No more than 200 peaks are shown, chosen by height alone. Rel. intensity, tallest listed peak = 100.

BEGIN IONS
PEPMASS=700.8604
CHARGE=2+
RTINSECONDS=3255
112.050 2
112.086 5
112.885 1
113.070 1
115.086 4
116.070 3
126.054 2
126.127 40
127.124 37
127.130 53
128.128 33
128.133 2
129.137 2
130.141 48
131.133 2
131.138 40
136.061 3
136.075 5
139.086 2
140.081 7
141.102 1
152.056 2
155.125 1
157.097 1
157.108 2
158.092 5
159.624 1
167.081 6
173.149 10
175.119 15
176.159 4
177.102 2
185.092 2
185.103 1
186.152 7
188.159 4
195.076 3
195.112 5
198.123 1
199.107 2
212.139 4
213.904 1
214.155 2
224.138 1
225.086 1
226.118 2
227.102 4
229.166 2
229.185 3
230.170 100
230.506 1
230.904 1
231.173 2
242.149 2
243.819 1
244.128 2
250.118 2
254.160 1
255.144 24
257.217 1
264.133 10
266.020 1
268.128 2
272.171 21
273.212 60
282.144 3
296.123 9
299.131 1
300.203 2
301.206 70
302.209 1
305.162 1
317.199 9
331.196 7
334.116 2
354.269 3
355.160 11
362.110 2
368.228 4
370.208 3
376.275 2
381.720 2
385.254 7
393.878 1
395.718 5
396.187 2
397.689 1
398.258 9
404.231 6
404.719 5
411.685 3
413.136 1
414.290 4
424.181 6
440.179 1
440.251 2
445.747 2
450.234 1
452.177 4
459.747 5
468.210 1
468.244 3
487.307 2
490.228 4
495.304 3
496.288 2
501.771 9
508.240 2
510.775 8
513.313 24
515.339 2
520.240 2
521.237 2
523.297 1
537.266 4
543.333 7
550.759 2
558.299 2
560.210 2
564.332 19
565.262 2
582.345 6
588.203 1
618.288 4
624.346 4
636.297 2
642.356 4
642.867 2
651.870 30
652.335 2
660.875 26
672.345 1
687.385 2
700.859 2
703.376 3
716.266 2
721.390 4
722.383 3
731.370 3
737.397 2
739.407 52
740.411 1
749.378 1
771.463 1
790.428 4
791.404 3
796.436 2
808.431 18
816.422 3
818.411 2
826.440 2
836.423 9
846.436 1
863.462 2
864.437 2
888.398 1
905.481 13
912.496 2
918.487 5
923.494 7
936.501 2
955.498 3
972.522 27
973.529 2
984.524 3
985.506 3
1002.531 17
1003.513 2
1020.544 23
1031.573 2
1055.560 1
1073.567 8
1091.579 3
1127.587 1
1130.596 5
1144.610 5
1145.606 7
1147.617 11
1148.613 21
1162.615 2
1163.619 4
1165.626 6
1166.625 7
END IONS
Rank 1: [TMT6plex]-APPS[Phospho]PEQLPR, 0.99
PTMs: a TMT 6/10/11-plex tag on the N-terminus and phosphorylation on S4; Error: -0.1 ppm; Explained intensity: 64%; Bond coverage: 8 of 9; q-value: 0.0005; Taxon: Homo sapiens; Neutral mass: 1399.706 Da; Order not shown by the fragments: P3-S4
Identified fragments: imm R-NH3 at 112.086, tag reporter at 126.127, tag reporter at 127.124, tag reporter at 127.130, tag reporter at 128.128, tag reporter at 128.133, tag reporter at 129.137, tag reporter at 130.141, tag reporter at 131.133, tag reporter at 131.138, y1-H2O at 157.108, y1-NH3 at 158.092, y1 at 175.119, internal PP at 195.112, internal PE-CO at 199.107, internal QL-CO at 214.155, internal PE at 227.102, whole tag at 230.170, whole tag isotope at 231.173, internal QL at 242.149, y2-H2O at 254.160, y2-NH3 at 255.144, y2 at 272.171, a1 at 273.212, b1 at 301.206, b1 isotope at 302.209, internal PEQ at 355.160, internal PPS[Phospho] at 362.110, y3-NH3 at 368.228, y6++ at 370.208, y3 at 385.254, b2 at 398.258, y7-H3PO4++ at 404.719, internal PEQL at 468.244, y4-H2O at 495.304, y4-NH3 at 496.288, y9-H3PO4++ at 501.771, y4 at 513.313, y9++ at 550.759, b4-H3PO4 at 564.332, internal PPS[Phospho]PE at 588.203, y5-H2O at 624.346, y5 at 642.356, precursor-H3PO4++ at 651.870, precursor++ at 700.859, internal PPS[Phospho]PEQ at 716.266, y6-H2O at 721.390, y6-NH3 at 722.383, y6 at 739.407, y6 isotope at 740.411, b6-H3PO4 at 790.428, y7-H3PO4 at 808.431, b6 at 888.398, y8-H3PO4 at 905.481, b7-H3PO4 at 918.487, y9-H3PO4 at 1002.531, b8-H3PO4 at 1031.573

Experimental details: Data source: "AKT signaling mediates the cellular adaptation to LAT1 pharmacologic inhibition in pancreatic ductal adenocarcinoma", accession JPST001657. The sample was obtained from Homo sapiens. Proteins were subjected to digestion with trypsin. Which instrument? Q Exactive.